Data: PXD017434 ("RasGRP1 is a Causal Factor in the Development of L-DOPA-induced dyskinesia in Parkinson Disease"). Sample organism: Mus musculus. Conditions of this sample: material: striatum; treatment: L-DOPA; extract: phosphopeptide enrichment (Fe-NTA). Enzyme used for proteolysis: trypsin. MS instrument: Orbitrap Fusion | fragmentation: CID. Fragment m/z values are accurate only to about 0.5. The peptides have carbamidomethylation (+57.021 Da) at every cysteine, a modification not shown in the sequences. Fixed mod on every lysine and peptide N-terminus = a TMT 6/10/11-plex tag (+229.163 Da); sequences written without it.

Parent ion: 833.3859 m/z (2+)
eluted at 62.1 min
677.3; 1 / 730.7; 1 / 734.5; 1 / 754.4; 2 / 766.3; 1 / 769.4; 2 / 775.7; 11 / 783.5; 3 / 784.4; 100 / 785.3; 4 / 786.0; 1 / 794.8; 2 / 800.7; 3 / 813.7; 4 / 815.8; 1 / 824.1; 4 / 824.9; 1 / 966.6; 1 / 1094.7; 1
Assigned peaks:
784.4 prec-H3PO4 2+
Sequences that fit:
* RMSMSS[Phospho]ISSGSAR | 0.20
* RMS[Phospho]MSSISSGSAR | 0.20
* RMSMS[Phospho]SISSGSAR | 0.15
* something else | 0.45
Positional isomers that this scan does not fully resolve.
Observed mass: 1664.757 Da